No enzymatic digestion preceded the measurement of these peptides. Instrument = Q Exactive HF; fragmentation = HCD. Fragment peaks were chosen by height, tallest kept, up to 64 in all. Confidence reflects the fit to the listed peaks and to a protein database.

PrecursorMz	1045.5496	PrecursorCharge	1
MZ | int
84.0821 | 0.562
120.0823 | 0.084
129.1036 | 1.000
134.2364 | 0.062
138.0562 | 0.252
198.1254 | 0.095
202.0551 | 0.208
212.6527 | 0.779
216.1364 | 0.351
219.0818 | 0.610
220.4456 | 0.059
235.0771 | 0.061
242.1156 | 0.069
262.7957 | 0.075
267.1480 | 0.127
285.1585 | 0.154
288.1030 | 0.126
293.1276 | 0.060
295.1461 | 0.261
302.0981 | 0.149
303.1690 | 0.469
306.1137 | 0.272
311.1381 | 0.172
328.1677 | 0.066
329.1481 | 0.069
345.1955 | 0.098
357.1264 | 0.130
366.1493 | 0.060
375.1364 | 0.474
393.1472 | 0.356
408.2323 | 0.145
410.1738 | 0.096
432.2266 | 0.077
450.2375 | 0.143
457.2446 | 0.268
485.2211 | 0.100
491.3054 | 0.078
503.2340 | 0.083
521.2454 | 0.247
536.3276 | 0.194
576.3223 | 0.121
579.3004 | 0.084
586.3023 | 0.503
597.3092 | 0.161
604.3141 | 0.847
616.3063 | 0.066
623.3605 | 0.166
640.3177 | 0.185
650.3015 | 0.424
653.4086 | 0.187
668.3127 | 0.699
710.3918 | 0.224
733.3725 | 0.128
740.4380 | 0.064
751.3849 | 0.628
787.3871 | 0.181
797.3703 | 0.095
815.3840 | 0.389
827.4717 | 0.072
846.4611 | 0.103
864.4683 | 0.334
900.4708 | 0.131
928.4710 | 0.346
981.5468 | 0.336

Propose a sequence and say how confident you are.
AM[Oxidation]SSKFFLV
Reliability: 99%

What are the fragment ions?
84.0821 is imm K-NH3 | 120.0823 is imm F | 219.0818 is b(2) | 242.1156 is b(3)-CH4SO | 285.1585 is internal-SSK-H2O | 303.1690 is internal-SSK | 306.1137 is b(3) | 329.1481 is b(4)-CH4SO | 375.1364 is b(4)-H2O | 393.1472 is b(4) | 408.2323 is internal-FFL | 450.2375 is internal-SSKF | 457.2446 is b(5)-CH4SO | 503.2340 is b(5)-H2O | 521.2454 is b(5) | 536.3276 is internal-KFFL | 604.3141 is b(6)-CH4SO | 640.3177 is a(6) | 650.3015 is b(6)-H2O | 653.4086 is y(5) | 668.3127 is b(6) | 740.4380 is y(6) | 751.3849 is b(7)-CH4SO | 787.3871 is a(7) | 797.3703 is b(7)-H2O | 815.3840 is b(7) | 827.4717 is y(7) | 864.4683 is b(8)-CH4SO | 900.4708 is a(8) | 928.4710 is b(8) | 981.5468 is parent-CH4SO

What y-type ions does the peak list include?
y5, y6 and y7.

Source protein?
Protein Wnt-5a (WNT5A, P41221), residues 20 to 28.

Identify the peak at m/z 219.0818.
The m/z 219.0818 peak is b(2), meaning the first 2 residues (AM), charge 1+.